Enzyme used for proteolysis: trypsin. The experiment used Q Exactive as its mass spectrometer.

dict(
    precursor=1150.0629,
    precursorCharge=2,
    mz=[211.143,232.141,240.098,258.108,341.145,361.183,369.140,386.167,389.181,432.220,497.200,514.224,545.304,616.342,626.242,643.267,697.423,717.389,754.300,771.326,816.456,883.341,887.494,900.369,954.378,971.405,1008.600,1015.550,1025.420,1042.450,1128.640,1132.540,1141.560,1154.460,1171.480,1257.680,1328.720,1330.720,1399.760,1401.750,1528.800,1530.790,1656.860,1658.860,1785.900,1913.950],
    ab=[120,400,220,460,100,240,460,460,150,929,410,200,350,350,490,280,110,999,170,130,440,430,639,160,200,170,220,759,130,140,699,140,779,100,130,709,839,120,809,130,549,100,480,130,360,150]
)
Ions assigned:
y7	717.39
y4	432.22
y13	1328.72
y14	1399.76
precursor-NH3 2+	1141.56
y10	1015.55
y12	1257.68
y11	1128.64
y9	887.49
y15	1528.80
b5-NH3	626.24
y16	1656.86
b2	258.11
b3-NH3	369.14
b3	386.17
y8	816.46
b7-NH3	883.34
b4-NH3	497.20
y2	232.14
y17	1785.90
y5	545.30
y6	616.34
b5	643.27
y3	361.18
b2-H2O	240.10
b4	514.22
b8-NH3	954.38
b6-NH3	754.30
b8	971.41
b7	900.37
y18	1913.95
b9	1042.45
b6	771.33
b9-NH3	1025.42
b10	1171.48
b10-NH3	1154.46
Putative peptide: QEQQEQEAAELQAVTAIAEGR, very high
Modified residues: none; Chemical formula: C94H155N29O38; Share of listed intensity explained: 92%; Bond coverage: 18 of 20; Neutral mass: 2298.111 Da